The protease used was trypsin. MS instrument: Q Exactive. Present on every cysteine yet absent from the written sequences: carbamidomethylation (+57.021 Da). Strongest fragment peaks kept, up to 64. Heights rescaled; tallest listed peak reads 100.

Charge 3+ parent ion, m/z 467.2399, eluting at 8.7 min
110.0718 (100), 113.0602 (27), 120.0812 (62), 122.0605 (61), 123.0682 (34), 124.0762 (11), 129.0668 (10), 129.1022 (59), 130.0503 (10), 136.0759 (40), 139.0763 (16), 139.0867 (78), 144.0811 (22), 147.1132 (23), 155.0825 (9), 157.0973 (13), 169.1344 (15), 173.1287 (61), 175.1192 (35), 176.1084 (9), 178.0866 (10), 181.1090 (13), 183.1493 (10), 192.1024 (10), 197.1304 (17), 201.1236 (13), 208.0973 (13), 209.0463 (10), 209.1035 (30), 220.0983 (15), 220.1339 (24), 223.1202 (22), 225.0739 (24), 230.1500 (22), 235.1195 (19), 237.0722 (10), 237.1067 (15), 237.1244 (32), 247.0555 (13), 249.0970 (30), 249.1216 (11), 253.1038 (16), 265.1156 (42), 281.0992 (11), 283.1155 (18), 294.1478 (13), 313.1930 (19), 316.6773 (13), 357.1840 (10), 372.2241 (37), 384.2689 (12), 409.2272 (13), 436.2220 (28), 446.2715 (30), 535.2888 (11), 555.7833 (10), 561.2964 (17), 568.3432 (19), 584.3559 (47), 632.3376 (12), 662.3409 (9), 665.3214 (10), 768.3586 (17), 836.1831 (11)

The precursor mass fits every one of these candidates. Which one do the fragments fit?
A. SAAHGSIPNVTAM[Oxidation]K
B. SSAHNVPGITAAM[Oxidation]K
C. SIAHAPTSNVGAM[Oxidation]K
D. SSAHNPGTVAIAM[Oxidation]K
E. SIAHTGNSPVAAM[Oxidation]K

E.

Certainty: 0.99
Annotated peaks:
110.0718	immonium H
129.1022	y(1)-H2O
147.1132	y(1)
173.1287	a(2)
201.1236	b(2)
230.1500	y(2)-CH4SO
294.1478	y(2)
316.6773	y(6)^2
372.2241	y(4)-CH4SO
409.2272	b(4)
436.2220	y(4)
535.2888	y(5)
568.3432	y(6)-CH4SO
632.3376	y(6)
768.3586	b(8)